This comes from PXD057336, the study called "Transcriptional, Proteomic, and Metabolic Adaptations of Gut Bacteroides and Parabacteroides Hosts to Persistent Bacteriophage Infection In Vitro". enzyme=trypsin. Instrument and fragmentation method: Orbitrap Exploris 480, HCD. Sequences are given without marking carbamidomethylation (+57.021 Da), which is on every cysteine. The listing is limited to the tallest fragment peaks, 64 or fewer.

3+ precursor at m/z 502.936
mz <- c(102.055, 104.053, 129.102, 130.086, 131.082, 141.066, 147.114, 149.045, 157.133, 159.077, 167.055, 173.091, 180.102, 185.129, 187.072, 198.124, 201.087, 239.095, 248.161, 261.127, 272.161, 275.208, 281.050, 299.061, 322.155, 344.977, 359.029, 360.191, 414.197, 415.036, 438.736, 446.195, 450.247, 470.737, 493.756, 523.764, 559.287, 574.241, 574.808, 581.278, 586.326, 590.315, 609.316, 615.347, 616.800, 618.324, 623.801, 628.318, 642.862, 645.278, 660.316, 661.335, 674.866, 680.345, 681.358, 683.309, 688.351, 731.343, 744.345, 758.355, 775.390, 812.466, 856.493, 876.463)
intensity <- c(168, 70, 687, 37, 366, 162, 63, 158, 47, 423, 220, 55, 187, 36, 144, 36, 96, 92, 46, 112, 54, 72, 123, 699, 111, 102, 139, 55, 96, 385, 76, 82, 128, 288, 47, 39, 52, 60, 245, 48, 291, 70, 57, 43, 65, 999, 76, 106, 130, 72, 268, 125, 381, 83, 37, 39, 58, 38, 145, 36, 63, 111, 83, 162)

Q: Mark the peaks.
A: y(1) +K at 147.114, y(2) +T at 248.161, y(5) +M[+15.9949]RE at 680.345, y(7) +PV at 876.463, y(7)²⁺ at 438.736, y(10)²⁺ +GSK at 574.808, y(11)²⁺ +S at 618.324, y(12)²⁺ +I at 674.866, y(12)³⁺ at 450.247, b(2) +SA at 159.077, b(3) +I at 272.161, y(1)-H2O at 129.102, y(1)-NH3 at 130.086, y(3)-H2O²⁺ at 180.102, y(7)-CH4SO at 812.466, y(11)-CH4SO²⁺ at 586.326, y(11)-H2O²⁺ at 609.316, b(2)-H2O at 141.066, a(2) at 131.082, internal SGSK at 360.191, Imm-E at 102.055, Imm-M at 104.053

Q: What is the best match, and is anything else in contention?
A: SAISGSKPVM[+15.9949]RETK [almost certain]